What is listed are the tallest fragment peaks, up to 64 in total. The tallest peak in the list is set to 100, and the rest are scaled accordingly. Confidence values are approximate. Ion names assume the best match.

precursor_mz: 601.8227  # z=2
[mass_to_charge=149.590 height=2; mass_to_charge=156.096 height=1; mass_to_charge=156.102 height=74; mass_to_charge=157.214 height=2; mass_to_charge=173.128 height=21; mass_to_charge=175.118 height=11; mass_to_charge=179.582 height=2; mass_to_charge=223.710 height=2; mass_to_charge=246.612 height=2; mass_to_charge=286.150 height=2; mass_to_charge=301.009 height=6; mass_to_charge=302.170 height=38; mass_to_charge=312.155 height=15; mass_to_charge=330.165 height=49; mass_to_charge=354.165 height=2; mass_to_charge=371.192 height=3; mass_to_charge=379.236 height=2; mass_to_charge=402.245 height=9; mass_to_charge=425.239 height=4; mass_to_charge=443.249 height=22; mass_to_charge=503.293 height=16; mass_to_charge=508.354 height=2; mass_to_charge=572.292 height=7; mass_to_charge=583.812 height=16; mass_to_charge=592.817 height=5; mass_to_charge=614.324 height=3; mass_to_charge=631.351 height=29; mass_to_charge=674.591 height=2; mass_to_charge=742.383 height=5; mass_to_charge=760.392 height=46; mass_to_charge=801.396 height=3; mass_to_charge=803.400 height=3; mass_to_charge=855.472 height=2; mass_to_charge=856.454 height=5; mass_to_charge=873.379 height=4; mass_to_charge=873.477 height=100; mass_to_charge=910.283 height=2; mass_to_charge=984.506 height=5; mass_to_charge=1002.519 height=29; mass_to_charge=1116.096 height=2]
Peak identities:
ion	m/z
a1	173.128
y1	175.118
y2-NH3	286.150
a2	302.170
b2-H2O	312.155
b2	330.165
int(LEQ)	371.192
y3	402.245
b3-H2O	425.239
b3	443.249
y4	503.293
b4	572.292
p-H2O²⁺	592.817
y5-NH3	614.324
y5	631.351
y6-H2O	742.383
y6	760.392
b6	801.396
y7-H2O	855.472
y7-NH3	856.454
y7	873.477
y8-H2O	984.506
y8	1002.519
Best candidate: K[Lactyl]ELEQTVQR
How sure: fairly confident
Calculated mass: 1201.6303 Da | Precursor mass error: +0.5 ppm | Matched intensity: 78% | Backbone bonds with an ion: 7 of 8 | Neutral mass: 1201.631 Da

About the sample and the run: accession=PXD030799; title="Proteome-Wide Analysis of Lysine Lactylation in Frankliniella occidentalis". Source organism: Frankliniella sp. BIOUG14947-G11. Conditions of this sample: material: whole insect; extract: anti-lactyllysine immunoaffinity enrichment. The proteins had been digested by trypsin. The mass spectrometer used was Q Exactive HF, with HCD as the fragmentation method.